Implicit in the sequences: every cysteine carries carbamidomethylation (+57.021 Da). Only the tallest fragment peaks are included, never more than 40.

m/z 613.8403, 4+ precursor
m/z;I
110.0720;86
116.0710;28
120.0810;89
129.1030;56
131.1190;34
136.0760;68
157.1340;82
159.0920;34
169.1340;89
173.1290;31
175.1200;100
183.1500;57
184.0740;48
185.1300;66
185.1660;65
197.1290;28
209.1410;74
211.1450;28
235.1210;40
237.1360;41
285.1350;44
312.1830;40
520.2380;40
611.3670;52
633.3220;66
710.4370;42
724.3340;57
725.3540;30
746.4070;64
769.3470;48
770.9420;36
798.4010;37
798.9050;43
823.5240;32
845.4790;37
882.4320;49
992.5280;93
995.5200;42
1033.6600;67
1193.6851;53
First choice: LASTPVDDLPHICPLLVSHVLR (confidence 90%)
Modifications: only the fixed ones
Calculated mass: 2451.3308 Da
Intensity explained: 29%
Bonds covered: 8 of 21
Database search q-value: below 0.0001
From protein: Pre-rRNA-processing protein RIX1 (NCU00059, Q7RW40)
Location: 15-36
Protein's organism: Neurospora crassa
Precursor neutral mass: 2451.332 Da
Order taken from the database: L1-A2, S3-L9, P10-I12, P14-L15, S18-L21
Peak identities: [(175.1200, "y1"), (110.0720, "imm. H"), (157.1340, "a2"), (1033.6600, "y9"), (185.1300, "b2"), (1193.6851, "y10"), (611.3670, "y5"), (710.4370, "y6"), (770.9420, "y13^2"), (823.5240, "y7")]

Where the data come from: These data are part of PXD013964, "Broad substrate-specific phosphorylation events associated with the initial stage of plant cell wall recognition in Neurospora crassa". The sample was taken from Neurospora crassa. Sample conditions: strain: FGSC 2489; genotype: wild type; medium: Vogel's salts, pre-grown on 2% sucrose; treatment: D-xylose; dose: 2 mM; time: 2 minute. The protease here was trypsin. The instrument used was Q Exactive.